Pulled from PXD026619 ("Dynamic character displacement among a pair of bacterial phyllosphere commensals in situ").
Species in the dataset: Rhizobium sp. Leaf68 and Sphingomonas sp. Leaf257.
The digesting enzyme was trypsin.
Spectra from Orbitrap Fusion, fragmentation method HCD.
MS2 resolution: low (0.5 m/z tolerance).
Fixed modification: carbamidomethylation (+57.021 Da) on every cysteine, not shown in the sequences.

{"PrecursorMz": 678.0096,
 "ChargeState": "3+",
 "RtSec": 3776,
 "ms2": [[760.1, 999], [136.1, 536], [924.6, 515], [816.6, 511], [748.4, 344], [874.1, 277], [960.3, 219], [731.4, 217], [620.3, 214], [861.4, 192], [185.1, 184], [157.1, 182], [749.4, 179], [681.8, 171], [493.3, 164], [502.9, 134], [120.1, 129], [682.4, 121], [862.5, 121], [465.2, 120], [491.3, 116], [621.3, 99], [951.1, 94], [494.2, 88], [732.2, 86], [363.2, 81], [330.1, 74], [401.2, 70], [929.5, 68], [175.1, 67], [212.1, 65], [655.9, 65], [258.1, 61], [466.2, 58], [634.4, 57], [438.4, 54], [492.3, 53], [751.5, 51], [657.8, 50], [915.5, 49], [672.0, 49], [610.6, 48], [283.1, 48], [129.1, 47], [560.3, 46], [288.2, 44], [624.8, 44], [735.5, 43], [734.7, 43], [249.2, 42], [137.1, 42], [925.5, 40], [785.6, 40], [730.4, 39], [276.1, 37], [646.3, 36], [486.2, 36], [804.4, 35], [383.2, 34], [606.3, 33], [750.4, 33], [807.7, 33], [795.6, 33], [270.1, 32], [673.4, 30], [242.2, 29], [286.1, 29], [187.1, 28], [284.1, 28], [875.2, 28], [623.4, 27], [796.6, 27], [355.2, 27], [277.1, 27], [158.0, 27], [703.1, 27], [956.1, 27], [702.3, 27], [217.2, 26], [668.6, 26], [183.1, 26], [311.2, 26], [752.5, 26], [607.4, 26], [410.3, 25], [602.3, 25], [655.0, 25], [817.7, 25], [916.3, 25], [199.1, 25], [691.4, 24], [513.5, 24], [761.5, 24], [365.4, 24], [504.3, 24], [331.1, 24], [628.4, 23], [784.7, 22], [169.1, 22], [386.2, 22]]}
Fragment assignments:
  157.1 a2+ or y1-H2O+
  175.1 y1+
  185.1 b2+
  401.2 b4+
  502.9 y8++
  681.8 y11++
  731.4 y12++
  760.1 y13++
  816.6 y14++
  874.1 y15++
  924.6 y16++
  951.1 y17-H2O++
  960.3 y17++
Sequence: IATDLGVNEDEVISMNRR - 99%
Mods: none
Elemental formula: C83H142N26O31S
Precursor mass error: +0.7 ppm
Intensity explained: 41%
Bonds covered: 9 of 17
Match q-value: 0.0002
Protein: RNA polymerase sigma factor RpoH (rpoH, A0A147IML1)
Location: 166-183
Neutral mass: 2031.007 Da